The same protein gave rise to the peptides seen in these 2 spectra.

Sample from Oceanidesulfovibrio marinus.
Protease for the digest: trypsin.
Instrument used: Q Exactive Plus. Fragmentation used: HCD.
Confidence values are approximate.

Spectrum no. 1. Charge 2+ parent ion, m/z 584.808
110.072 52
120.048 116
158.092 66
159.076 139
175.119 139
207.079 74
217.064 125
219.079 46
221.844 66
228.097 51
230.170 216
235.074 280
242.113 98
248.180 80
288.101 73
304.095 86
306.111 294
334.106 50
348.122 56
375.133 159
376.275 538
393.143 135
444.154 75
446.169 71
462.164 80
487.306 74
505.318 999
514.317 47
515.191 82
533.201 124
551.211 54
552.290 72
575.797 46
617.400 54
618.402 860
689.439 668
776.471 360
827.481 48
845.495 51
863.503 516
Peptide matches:
- SAM[+15.9949]SSAIEK[+229.1629], 0.99
Annotated peaks: 159.076 (b2+), 207.079 (int(M[+15.9949]S-CO)), 217.064 (int(M[+15.9949]S-H2O)), 219.079 (int(AM[+15.9949])), 230.170 (whole tag), 235.074 (int(M[+15.9949]S)), 242.113 (b3-CH4SO+), 288.101 (b3-H2O+), 306.111 (b3+), 375.133 (b4-H2O+), 376.275 (y1+), 393.143 (b4+), 462.164 (b5-H2O+), 487.306 (y2-H2O+), 505.318 (y2+), 533.201 (b6-H2O+), 551.211 (b6+), 575.797 (p-H2O++), 618.402 (y3+), 689.439 (y4+), 776.471 (y5+), 845.495 (y6-H2O+), 863.503 (y6+)

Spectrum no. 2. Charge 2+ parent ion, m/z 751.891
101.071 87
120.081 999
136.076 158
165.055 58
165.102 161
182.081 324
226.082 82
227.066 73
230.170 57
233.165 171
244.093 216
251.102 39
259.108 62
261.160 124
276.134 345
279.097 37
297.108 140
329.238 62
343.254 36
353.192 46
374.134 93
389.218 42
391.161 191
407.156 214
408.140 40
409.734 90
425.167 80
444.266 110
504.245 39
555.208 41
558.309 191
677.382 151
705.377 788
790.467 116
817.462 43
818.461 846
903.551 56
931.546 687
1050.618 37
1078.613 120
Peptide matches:
- [+229.1629]-VDNFILFQDY, 0.99
Annotated peaks: 101.071 (Q immonium), 120.081 (F immonium), 136.076 (Y immonium), 182.081 (y1+), 230.170 (whole tag), 233.165 (int(FI-CO)), 244.093 (int(QD)), 261.160 (int(FI)), 276.134 (int(FQ)), 279.097 (y2-H2O+), 297.108 (y2+), 329.238 (b1+), 389.218 (int(LFQ)), 391.161 (int(FQD)), 407.156 (y3-H2O+), 408.140 (y3-NH3+), 425.167 (y3+), 444.266 (b2+), 504.245 (int(LFQD)), 555.208 (y4-NH3+), 558.309 (b3+), 677.382 (a4+), 705.377 (b4+), 790.467 (a5+), 818.461 (b5+), 903.551 (a6+), 931.546 (b6+), 1050.618 (a7+), 1078.613 (b7+)

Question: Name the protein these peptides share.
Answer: OmpA-like domain-containing protein (DQK91_12675, A0A6P1ZG84).

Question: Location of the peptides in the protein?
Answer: VDNFILFQDY (33-42), SAMSSAIEK (99-107).

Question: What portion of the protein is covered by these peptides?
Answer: Together they cover 19 out of 340 residues (6%).